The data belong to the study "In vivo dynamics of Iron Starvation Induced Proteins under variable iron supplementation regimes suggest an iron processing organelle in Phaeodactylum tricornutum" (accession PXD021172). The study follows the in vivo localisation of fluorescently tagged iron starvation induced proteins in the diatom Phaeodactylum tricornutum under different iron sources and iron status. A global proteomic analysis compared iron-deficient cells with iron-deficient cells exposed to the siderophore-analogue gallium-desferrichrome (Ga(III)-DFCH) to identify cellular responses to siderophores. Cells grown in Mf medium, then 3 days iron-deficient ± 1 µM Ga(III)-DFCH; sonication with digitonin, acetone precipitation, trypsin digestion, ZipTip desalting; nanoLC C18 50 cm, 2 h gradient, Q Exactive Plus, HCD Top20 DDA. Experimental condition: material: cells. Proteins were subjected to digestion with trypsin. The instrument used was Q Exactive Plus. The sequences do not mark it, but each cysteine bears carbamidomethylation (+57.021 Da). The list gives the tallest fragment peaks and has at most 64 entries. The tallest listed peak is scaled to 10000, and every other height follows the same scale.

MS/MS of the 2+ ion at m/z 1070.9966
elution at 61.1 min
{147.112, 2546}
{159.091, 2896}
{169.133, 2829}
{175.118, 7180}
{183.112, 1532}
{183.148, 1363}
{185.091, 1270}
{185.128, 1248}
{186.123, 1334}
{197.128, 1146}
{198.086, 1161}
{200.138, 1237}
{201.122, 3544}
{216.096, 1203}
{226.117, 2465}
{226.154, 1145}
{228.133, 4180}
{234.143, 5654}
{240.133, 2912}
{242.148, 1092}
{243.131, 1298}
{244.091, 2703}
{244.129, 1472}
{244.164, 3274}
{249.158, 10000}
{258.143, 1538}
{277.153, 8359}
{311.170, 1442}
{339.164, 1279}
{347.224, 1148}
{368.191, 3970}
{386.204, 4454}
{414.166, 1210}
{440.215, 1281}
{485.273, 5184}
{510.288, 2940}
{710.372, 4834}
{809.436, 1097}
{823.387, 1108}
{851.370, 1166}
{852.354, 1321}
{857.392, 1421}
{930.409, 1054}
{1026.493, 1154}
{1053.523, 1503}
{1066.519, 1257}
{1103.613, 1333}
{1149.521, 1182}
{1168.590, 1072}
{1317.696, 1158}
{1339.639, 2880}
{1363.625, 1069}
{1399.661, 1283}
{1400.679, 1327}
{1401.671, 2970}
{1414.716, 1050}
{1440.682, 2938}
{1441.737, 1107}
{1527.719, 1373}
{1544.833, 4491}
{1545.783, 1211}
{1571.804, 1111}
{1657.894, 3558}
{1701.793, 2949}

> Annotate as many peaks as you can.
147.11 → y1
234.14 → y2
249.16 → a2
277.15 → b2
347.22 → y3
414.17 → int YYS
440.22 → b3
510.29 → y4
710.37 → y6
809.44 → y7
1066.52 → y9
1339.64 → y12
1440.68 → y13
1527.72 → y14
1701.79 → y16

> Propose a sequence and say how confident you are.
IYYSSSTGN[Deamidated]TEQVAEYISK
Confidence: 90%
Other candidates: IYYSSSTGNTEQ[Deamidated]VAEYISK, 5%

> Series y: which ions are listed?
y1, y2, y3, y4, y6, y7, y9, y12, y13, y14 and y16.

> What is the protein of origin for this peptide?
Flavodoxin-like domain-containing protein (PTTT1_LOCUS35102, A0A8J9X989), residues 41 to 59.

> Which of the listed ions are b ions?
b2 and b3.

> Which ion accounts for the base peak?
m/z 249.158 = a2; the first 2 residues (IY), charge 1+, minus CO.